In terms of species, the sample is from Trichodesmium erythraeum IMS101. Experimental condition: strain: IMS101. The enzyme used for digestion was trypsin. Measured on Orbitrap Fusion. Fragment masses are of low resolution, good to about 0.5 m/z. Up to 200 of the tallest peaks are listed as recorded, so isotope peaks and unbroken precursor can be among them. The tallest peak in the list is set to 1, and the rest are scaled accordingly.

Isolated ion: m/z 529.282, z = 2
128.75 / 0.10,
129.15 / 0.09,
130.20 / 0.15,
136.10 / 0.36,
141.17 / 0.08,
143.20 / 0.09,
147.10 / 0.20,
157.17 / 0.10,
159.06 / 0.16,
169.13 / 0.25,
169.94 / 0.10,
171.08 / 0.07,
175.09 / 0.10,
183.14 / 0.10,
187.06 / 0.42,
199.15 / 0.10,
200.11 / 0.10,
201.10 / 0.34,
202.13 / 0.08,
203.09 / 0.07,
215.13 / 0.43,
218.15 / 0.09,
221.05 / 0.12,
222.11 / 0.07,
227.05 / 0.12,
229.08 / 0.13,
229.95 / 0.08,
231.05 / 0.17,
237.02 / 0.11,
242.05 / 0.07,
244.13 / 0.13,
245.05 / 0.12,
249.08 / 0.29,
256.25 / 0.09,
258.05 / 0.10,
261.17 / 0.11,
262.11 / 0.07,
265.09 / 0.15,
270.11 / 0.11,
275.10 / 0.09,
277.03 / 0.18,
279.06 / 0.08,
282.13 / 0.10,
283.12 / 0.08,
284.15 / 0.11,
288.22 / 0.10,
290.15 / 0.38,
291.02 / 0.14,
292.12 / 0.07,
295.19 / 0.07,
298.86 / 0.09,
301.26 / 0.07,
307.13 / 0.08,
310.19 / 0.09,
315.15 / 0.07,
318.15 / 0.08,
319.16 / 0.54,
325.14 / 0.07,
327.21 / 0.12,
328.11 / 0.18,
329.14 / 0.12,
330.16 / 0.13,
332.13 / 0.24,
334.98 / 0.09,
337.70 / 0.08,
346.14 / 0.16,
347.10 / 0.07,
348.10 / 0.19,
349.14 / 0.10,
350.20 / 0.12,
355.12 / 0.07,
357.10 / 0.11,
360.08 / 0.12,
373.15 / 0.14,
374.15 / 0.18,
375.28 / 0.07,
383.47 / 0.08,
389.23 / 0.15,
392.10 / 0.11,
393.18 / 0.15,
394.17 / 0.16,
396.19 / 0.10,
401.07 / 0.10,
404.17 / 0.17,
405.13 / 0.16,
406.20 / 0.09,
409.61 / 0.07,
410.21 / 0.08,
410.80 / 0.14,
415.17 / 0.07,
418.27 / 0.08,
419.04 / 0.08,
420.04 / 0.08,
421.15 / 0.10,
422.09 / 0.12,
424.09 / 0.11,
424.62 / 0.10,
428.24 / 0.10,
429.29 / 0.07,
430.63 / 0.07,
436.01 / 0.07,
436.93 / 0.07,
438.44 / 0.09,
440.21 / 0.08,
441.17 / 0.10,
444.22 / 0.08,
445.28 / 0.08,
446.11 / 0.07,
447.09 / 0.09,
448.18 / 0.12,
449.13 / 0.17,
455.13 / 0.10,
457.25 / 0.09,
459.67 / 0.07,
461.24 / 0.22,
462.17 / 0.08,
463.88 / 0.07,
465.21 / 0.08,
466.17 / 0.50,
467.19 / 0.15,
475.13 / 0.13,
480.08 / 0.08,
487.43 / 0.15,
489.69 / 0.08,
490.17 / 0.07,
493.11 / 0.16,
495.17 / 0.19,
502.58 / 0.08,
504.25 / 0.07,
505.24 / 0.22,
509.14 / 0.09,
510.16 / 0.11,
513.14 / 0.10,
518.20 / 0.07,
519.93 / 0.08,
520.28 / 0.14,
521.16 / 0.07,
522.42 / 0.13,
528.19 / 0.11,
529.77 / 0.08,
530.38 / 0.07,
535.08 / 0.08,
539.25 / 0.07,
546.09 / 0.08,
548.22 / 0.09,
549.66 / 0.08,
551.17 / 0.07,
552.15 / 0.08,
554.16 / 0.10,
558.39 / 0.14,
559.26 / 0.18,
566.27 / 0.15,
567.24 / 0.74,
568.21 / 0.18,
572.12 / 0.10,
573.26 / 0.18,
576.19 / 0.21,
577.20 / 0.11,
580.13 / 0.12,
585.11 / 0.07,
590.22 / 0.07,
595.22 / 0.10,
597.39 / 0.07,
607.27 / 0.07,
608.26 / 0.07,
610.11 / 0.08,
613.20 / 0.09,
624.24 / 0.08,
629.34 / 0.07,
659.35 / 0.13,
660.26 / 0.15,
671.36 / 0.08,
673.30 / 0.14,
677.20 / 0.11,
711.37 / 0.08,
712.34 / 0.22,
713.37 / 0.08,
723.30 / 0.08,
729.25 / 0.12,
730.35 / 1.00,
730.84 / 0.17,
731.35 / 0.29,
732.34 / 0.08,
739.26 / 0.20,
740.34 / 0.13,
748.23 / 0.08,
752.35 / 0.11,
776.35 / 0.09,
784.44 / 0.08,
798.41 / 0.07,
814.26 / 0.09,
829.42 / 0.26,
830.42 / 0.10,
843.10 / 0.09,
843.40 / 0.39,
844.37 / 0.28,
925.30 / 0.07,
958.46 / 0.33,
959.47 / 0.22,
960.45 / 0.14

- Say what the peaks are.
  {"147.10": "y1", "218.15": "y2", "319.16": "y3", "466.17": "y4", "567.24": "y5", "730.35": "y6", "843.40": "y7", "958.46": "y8", "215.13": "b2", "328.11": "b3", "739.26": "b6", "201.10": "y2-17", "310.19": "b3-18", "187.06": "a2", "711.37": "a6", "520.28": "precursor-18^2", "136.10": "immonium Y", "467.19": "y4 13C", "568.21": "y5 13C", "740.34": "b6 13C", "959.47": "y8 13C"}

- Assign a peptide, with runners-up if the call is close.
  VDIYTFTAK
P(correct): 99%